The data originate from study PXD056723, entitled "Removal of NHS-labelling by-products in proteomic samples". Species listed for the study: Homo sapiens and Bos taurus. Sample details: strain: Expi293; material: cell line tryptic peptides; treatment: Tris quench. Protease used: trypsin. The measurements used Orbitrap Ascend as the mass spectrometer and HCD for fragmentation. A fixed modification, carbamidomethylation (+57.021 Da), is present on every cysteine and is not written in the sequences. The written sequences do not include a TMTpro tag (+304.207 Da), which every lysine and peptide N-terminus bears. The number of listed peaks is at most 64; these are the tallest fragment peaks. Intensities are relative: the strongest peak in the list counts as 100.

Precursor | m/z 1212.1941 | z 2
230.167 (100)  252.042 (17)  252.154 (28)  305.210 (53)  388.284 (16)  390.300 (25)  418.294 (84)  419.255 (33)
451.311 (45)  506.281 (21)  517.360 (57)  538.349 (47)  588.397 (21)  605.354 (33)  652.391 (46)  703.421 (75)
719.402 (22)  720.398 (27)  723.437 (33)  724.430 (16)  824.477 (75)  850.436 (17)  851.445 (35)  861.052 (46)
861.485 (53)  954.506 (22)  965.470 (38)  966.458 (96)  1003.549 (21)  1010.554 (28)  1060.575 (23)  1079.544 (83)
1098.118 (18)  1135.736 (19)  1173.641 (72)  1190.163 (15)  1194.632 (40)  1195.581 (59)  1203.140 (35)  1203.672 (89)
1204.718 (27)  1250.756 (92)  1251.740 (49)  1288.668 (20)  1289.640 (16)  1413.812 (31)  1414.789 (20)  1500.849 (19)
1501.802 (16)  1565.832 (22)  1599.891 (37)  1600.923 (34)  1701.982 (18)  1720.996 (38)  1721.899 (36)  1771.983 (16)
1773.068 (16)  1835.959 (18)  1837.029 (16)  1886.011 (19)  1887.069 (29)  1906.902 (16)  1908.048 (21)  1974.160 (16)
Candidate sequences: {"IVADKDYSVTANSK": "very strong"}
Modified residues: only the fixed ones | Elemental formula: C89[13C]21H182N20[15N]6O33 | Intensity explained: 45% | Neutral mass: 2422.374 Da
Ions assigned: 1250.756 is b6, 1203.672 is p-NH3^2, 418.294 is b1, 703.421 is b4, 824.477 is y5, 1173.641 is y8, 517.360 is b2, 305.210 is whole tag, 538.349 is y2, 652.391 is y3, 451.311 is y1, 1720.996 is y10, 1599.891 is b9, 723.437 is y4, 1413.812 is b7, 390.300 is a1, 1003.549 is y13^2, 588.397 is b3, 1288.668 is y9, 1135.736 is b5, 1886.011 is b12, 1500.849 is b8, 1835.959 is y11, 1771.983 is b11